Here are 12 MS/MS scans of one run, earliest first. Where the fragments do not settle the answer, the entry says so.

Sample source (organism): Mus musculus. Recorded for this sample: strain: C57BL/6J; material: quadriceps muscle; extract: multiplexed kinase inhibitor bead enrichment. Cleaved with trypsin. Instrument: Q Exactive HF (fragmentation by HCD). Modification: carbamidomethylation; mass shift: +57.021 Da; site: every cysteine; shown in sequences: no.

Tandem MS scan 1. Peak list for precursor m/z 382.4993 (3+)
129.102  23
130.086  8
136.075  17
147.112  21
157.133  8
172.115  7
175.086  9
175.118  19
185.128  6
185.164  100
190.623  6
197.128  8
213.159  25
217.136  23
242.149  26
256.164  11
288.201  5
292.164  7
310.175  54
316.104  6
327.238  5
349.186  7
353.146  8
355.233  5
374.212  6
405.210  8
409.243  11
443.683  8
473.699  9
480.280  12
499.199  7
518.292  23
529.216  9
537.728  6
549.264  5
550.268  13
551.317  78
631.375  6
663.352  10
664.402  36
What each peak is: 175.12 (y1), 374.21 (y3), 473.70 (y7++), 537.73 (y8++), 529.22 (y8-NH3++), 136.08 (immonium Y)
Peptide: AQYEEIAQR with a calcium ion in place of two protons (+37.947 Da) (unlocalised) (tentative, 40%) / AVCCDMVYK (doubtful, 30%)
More than one peptide fits the precursor and some of the fragments.

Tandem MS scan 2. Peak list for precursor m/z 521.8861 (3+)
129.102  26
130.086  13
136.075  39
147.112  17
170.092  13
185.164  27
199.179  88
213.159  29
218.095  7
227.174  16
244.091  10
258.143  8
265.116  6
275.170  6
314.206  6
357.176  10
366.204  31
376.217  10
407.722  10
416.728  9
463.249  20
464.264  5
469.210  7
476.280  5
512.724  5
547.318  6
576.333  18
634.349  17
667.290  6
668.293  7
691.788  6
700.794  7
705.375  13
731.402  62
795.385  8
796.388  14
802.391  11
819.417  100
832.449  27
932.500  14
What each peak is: 147.11 (y1), 275.17 (y2), 700.79 (y12++), 129.10 (y1-H2O), 130.09 (y1-NH3), 258.14 (y2-NH3), 512.72 (y9-NH3++), 691.79 (y12-H2O++), 265.12 (a2), 136.08 (immonium Y)
Peptide: YEETQAELEASQK with a calcium ion in place of two protons (+37.947 Da); the site is not settled (tentative, 40%)

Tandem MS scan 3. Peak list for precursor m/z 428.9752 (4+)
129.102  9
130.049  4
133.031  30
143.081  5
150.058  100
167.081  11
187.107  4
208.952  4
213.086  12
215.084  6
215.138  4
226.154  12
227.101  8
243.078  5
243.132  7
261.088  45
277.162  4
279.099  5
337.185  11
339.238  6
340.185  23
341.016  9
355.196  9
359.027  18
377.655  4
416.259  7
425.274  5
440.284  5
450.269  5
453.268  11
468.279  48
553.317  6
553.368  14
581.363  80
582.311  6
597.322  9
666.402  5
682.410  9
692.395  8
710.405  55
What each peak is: none made
Peptide: unknown

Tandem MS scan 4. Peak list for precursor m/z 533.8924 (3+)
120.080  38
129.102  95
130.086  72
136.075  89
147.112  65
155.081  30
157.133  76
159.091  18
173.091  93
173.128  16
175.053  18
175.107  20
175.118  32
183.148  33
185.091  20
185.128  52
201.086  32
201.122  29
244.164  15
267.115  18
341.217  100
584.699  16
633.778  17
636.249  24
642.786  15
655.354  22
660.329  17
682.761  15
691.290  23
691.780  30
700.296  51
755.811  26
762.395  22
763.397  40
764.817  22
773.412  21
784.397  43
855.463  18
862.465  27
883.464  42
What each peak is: 147.11 (y1), 642.79 (y11++), 700.30 (y12++), 764.82 (y13++), 201.09 (b2), 129.10 (y1-H2O), 130.09 (y1-NH3), 201.12 (y2-NH3), 633.78 (y11-H2O++), 691.29 (y12-H2O++), 691.78 (y12-NH3++), 755.81 (y13-H2O++), 173.09 (a2)
Peptide: AEDEEEINAELTAK and a calcium ion in place of two protons (+37.947 Da), position not fixed by the fragments (tentative, 40%)

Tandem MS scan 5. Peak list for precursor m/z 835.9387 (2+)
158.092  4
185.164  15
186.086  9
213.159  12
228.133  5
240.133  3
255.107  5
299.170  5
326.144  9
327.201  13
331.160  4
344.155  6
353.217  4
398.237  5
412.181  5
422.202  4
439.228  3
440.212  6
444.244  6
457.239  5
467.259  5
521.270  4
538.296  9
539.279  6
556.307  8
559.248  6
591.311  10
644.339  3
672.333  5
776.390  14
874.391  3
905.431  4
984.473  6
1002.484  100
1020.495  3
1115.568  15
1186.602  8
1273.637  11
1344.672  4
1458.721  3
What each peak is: 331.16 (y3), 444.24 (y4), 591.31 (y5), 776.39 (y7), 905.43 (y8), 1002.48 (y9), 1115.57 (y10), 1186.60 (y11), 1273.64 (y12), 1344.67 (y13), 1458.72 (y14), 213.16 (b2), 327.20 (b3), 398.24 (b4), 556.31 (b6), 984.47 (y9-H2O), 467.26 (b5-H2O), 538.30 (b6-H2O), 539.28 (b6-NH3), 185.16 (a2), 158.09 (int(NA-CO)), 186.09 (int(NA)), 228.13 (int(LN)), 299.17 (int(LNA)), 344.16 (int(NASA)), 412.18 (int(PEGQ)), 559.25 (int(PEGQF)), 672.33 (int(PEGQFI))
Peptide: VLNASAIPEGQFID[-18.0106]SK (tentative, 60%) / VLNASAIPEGQFIDS[-18.0106]K (doubtful, 25%)
The fragments leave the site open.

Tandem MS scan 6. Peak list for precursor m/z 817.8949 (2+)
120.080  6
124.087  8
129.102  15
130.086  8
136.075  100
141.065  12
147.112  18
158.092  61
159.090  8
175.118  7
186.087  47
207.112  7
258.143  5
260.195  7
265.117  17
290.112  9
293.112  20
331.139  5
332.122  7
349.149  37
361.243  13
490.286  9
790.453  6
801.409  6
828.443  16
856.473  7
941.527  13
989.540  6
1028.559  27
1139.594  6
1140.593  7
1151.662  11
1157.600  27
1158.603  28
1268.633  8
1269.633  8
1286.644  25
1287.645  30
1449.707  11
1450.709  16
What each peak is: 147.11 (y1), 260.20 (y2), 361.24 (y3), 490.29 (y4), 828.44 (y7), 941.53 (y8), 1028.56 (y9), 1157.60 (y10), 1286.64 (y11), 1449.71 (y12), 186.09 (b2), 349.15 (b3), 129.10 (y1-H2O), 130.09 (y1-NH3), 1139.59 (y10-H2O), 1268.63 (y11-H2O), 331.14 (b3-H2O), 332.12 (b3-NH3), 158.09 (a2), 265.12 (int(YE-CO)), 293.11 (int(YE)), 136.08 (immonium Y), 1140.59 (y10-H2O iso1), 1158.60 (y10 iso1), 1269.63 (y11-H2O iso1), 1287.65 (y11 iso1), 1450.71 (y12 iso1)
Peptide: NAYEESLD[-18.0106]QLETLK (fairly confident, 85%)

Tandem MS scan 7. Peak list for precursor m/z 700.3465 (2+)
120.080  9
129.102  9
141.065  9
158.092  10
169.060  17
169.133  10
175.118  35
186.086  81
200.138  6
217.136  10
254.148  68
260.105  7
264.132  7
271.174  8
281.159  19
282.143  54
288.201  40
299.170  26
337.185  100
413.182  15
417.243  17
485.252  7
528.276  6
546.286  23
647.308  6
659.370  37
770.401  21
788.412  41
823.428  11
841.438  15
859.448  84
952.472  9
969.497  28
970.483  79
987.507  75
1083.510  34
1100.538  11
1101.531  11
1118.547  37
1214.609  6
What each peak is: 175.12 (y1), 288.20 (y2), 417.24 (y3), 546.29 (y4), 659.37 (y5), 788.41 (y6), 859.45 (y7), 987.51 (y8), 1118.55 (y9), 169.06 (b2), 282.14 (b3), 413.18 (b4), 158.09 (y1-NH3), 271.17 (y2-NH3), 528.28 (y4-H2O), 770.40 (y6-H2O), 841.44 (y7-H2O), 969.50 (y8-H2O), 970.48 (y8-NH3), 485.25 (y8-H2O++), 1100.54 (y9-H2O), 1214.61 (y10-NH3), 264.13 (b3-H2O), 141.07 (a2), 254.15 (a3), 260.11 (int(MQ))
Peptide: AN[-17.0265]LMQAEIEELR (doubtful, 25%)

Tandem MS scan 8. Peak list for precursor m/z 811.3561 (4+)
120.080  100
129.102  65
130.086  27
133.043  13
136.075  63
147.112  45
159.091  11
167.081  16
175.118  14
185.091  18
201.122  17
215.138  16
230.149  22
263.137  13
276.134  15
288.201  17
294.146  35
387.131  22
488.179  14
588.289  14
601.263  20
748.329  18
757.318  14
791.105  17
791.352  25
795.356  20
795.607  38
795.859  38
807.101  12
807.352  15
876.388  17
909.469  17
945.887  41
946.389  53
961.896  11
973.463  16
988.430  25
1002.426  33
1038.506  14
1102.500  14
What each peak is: 147.11 (y1), 294.15 (y2), 1102.50 (y9), 961.90 (y17++), 387.13 (b3), 488.18 (b4), 601.26 (b5), 748.33 (b6), 876.39 (b7), 129.10 (y1-H2O), 130.09 (y1-NH3), 230.15 (y2-CH4SO), 276.13 (y2-H2O), 909.47 (y8-CH4SO), 1038.51 (y9-CH4SO), 133.04 (a1), 795.36 (precursor-CH4SO++++), 807.10 (precursor-NH3++++), 167.08 (int(PS-H2O)), 185.09 (int(PS)), 201.12 (int(SI)), 215.14 (int(TL)), 120.08 (immonium F), 136.08 (immonium Y), 795.61 (precursor-CH4SO++++ iso1), 795.86 (precursor-CH4SO++++ iso2), 807.35 (precursor-NH3++++ iso1)
Peptide: CPETLFQPSFIGMESAGIHETTYNSIM[+15.9949]K with a calcium ion in place of two protons (+37.947 Da) (unlocalised) (tentative, 40%)

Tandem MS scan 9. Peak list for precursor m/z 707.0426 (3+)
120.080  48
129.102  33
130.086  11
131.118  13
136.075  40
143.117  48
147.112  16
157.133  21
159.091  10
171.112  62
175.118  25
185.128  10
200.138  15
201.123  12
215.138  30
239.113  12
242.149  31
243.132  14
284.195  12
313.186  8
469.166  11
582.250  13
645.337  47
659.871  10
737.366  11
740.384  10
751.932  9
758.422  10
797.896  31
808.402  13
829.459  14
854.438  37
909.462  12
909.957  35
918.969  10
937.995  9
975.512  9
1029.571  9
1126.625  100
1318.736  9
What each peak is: 175.12 (y1), 645.34 (y5), 758.42 (y6), 829.46 (y7), 1029.57 (y9), 1126.63 (y10), 740.38 (y13++), 797.90 (y14++), 854.44 (y15++), 171.11 (b2), 284.20 (b3), 909.46 (y16-H2O++), 909.96 (y16-NH3++), 143.12 (a2), 157.13 (int(AI-CO)), 185.13 (int(AI)), 201.12 (int(SL)), 215.14 (int(EL-CO)), 239.11 (int(TH)), 242.15 (int(IQ)), 243.13 (int(EL)), 313.19 (int(AIQ)), 469.17 (int(N[+0.9840]DTH))
Peptide: VAIQLN[+0.9840]DTHPSLAIPELMR (confident, 98%)

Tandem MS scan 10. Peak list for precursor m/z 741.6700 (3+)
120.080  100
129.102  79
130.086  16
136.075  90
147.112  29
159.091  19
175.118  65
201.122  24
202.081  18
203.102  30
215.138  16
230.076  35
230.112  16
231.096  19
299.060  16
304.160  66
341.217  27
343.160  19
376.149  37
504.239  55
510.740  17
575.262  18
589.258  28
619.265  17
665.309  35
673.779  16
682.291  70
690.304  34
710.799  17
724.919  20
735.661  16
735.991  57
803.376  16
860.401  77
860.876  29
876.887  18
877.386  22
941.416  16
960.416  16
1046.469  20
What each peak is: 175.12 (y1), 304.16 (y2), 504.24 (y4), 619.27 (y5), 690.30 (y6), 860.40 (y8), 1046.47 (y10), 876.89 (y16++), 665.31 (y18+++), 230.08 (b2), 343.16 (b3), 202.08 (a2), 735.66 (precursor-H2O+++), 735.99 (precursor-NH3+++), 341.22 (int(LQV)), 877.39 (y16++ iso1)
Peptide: NDLQLQVQAEADGLADAEER with a potassium ion in place of a proton (+37.956 Da) (unlocalised) (fairly confident, 90%)

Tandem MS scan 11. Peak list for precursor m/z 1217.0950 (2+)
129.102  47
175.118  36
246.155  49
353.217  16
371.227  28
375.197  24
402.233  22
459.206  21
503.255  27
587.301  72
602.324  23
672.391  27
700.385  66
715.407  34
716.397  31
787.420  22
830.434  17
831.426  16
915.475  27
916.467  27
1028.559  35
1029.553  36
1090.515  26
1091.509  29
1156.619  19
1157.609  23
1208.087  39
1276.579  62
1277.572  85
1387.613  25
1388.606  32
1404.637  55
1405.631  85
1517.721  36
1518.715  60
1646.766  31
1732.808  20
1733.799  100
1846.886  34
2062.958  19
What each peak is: 175.12 (y1), 246.16 (y2), 375.20 (y3), 503.26 (y4), 602.32 (y5), 715.41 (y6), 830.43 (y7), 1090.52 (y9), 1276.58 (y11), 1405.63 (y12), 1518.72 (y13), 1646.77 (y14), 1733.80 (y15), 1846.89 (y16), 2062.96 (y18), 371.23 (b3), 587.30 (b5), 700.39 (b6), 787.42 (b7), 915.48 (b8), 1028.56 (b9), 1157.61 (b10), 1387.61 (y12-H2O), 1388.61 (y12-NH3), 353.22 (b3-H2O), 672.39 (a6), 1208.09 (precursor-H2O++), 459.21 (int(LETD)), 1029.55 (b9 iso1), 1091.51 (y9 iso1), 1277.57 (y11 iso1)
Peptide: KLETDISQIQ[+0.9840]GEMEDIVQEAR (tentative, 50%) / KLETDISQ[+0.9840]IQGEMEDIVQEAR (doubtful, 25%) / KLETDISQIQGEMEDIVQEAR at M+1 (doubtful, 15%)

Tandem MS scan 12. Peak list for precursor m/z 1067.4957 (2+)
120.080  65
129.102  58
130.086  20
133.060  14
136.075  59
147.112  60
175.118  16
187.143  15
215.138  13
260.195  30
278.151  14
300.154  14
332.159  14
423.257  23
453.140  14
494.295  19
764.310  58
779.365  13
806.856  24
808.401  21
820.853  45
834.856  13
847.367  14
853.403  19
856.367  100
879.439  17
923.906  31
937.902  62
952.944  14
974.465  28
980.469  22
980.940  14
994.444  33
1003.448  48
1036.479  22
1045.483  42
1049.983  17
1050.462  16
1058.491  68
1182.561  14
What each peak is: 147.11 (y1), 260.20 (y2), 423.26 (y3), 494.30 (y4), 853.40 (y14++), 974.47 (y16++), 300.15 (b3), 129.10 (y1-H2O), 130.09 (y1-NH3), 779.37 (y13-NH3++), 1058.49 (precursor-H2O++), 136.08 (immonium Y)
Peptide: ADLEMQIESLTEELAYLK, carrying a calcium ion in place of two protons (+37.947 Da) at an undetermined site (tentative, 40%)